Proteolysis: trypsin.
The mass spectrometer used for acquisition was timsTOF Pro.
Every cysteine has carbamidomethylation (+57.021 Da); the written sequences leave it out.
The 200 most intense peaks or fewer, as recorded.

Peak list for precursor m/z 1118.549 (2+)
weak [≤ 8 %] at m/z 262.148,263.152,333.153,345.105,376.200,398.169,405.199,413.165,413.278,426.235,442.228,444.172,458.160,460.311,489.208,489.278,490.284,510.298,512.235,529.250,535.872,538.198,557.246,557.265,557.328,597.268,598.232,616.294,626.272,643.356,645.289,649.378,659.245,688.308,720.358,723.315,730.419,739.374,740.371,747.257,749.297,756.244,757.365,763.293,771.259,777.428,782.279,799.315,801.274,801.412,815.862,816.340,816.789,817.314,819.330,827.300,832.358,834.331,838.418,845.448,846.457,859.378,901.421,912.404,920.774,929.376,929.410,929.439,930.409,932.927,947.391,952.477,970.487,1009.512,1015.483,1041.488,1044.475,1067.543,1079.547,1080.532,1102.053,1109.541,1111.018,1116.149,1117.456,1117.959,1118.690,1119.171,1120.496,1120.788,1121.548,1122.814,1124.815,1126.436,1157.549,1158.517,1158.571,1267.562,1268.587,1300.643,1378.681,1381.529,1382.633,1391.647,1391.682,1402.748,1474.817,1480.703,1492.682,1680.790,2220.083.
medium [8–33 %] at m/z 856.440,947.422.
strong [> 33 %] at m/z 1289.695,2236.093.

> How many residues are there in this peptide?
20 residues long.

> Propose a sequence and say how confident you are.
AFNDNNSALPISFDQILNSR (high, 99%)

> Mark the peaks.
262.148 = y2 | 376.200 = y3 | 489.278 = y4 | 730.419 = y6 | 845.448 = y7 | 1079.547 = y9 | 1289.695 = y11 | 1402.748 = y12 | 952.477 = y17^2 | 1009.512 = y18^2 | 333.153 = b3 | 763.293 = b7 | 834.331 = b8 | 947.422 = b9 | 1044.475 = b10 | 1157.549 = b11 | 1391.647 = b13 | 659.245 = b6-17 | 816.340 = b8-18 | 817.314 = b8-17 | 929.410 = b9-18 | 930.409 = b9-17 | 1109.541 = parent-18^2 | 2236.093 = parent | 458.160 = internal NDNN | 490.284 = y4 13C | 846.457 = y7 13C
Another precursor seems to contribute: DGGDVISLVNPDDYEGMTVLK (2+, m/z 1119.03): 345.105 = b4 | 444.172 = b5 | 460.311 = y4 | 856.440 = b9 | 970.487 = b10 | 1480.703 = y13